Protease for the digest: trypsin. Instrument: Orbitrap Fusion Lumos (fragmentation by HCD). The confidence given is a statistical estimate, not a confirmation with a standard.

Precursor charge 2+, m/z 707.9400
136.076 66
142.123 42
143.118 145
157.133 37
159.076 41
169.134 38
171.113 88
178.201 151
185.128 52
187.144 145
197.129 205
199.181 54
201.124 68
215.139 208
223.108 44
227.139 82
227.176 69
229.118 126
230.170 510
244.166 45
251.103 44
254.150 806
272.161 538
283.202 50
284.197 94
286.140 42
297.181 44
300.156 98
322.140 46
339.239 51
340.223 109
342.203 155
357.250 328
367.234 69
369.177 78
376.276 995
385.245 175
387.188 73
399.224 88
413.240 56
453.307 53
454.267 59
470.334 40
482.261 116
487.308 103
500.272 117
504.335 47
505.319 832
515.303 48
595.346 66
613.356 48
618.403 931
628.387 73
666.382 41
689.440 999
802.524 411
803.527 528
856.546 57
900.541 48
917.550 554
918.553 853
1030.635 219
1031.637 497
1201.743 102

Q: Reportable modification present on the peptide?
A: Yes - a TMT 6/10/11-plex tag on K11.

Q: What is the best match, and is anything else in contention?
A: LTGLLDLALEK(tmt)
How sure: almost certain
Alternatives: n/a

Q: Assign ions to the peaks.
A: y(1) = 376.276, y(2) = 505.319, y(3) = 618.403, y(4) = 689.440, y(5) = 802.524, y(6) = 917.550, y(7) = 1030.635, b(2) = 215.139, b(3) = 272.161, b(4) = 385.245, b(6) = 613.356, y(2)-H2O = 487.308, b(2)-H2O = 197.129, b(3)-H2O = 254.150, b(4)-H2O = 367.234, b(6)-H2O = 595.346, a(2) = 187.144, a(3) = 244.166, a(4) = 357.250, internal-GL-CO = 143.118, internal-LA-CO = 157.133, internal-TG = 159.076, internal-GL = 171.113, internal-LA = 185.128, internal-LL-CO = 199.181, internal-LD-CO = 201.124, internal-LL = 227.176, internal-LD = 229.118, internal-GLL = 284.197, internal-DLA = 300.156, internal-LLD = 342.203, internal-GLLD = 399.224, internal-LDLA = 413.240, cleaved tag = 230.170

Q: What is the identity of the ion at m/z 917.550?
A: m/z 917.550 is assigned as y(6), that is, the last 6 residues (DLALEK), charge 1+.

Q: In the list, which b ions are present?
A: b2, b3, b4 and b6.

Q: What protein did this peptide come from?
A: Pancreatic alpha-amylase 2a5 (Amy2a5, P00688), residues 174 to 184 (shared; other genes: 2).